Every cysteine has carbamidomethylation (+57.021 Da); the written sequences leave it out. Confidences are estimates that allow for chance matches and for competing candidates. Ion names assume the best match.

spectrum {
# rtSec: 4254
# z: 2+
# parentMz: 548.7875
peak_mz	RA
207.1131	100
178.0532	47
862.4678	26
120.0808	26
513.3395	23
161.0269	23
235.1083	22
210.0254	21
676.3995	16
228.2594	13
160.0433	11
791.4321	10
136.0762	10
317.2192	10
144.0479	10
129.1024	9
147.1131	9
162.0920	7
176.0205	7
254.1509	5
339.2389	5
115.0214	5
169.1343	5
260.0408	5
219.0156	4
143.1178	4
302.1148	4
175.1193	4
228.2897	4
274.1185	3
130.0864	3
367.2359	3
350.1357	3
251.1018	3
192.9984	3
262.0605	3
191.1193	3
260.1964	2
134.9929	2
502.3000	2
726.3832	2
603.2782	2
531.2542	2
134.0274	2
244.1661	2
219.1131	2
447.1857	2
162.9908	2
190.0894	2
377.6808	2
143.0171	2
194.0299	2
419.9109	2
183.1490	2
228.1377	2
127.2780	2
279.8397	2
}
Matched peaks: 147.1131 is y1 +K, 260.1964 is y2 +I, 317.2192 is y3 +G, 513.3395 is y5 +PV, 676.3995 is y6 +Y, 791.4321 is y7 +D, 862.4678 is y8 +A, 235.1083 is b2 +SF, 129.1024 is y1-H2O, 130.0864 is y1-NH3, 207.1131 is a2, 191.1193 is int(FA-CO), 219.1131 is int(FA), 254.1509 is int(PVG), 350.1357 is int(ADY), 367.2359 is int(PVGI), 447.1857 is int(ADYP), 120.0808 is immonium F, 136.0762 is immonium Y
Best match: SFADYPVGIK, secure
Modifications: none; Elemental formula: C52H77N11O15; Theoretical neutral mass: 1095.5601 Da; Mass error: +0.4 ppm; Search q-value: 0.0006; Order taken from the database: S1-F2, P6-V7

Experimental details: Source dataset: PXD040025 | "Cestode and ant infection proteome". This sample is of Temnothorax nylanderi origin. The protein sample was treated with trypsin for digestion. The measurements used Q Exactive HF as the mass spectrometer and HCD for fragmentation.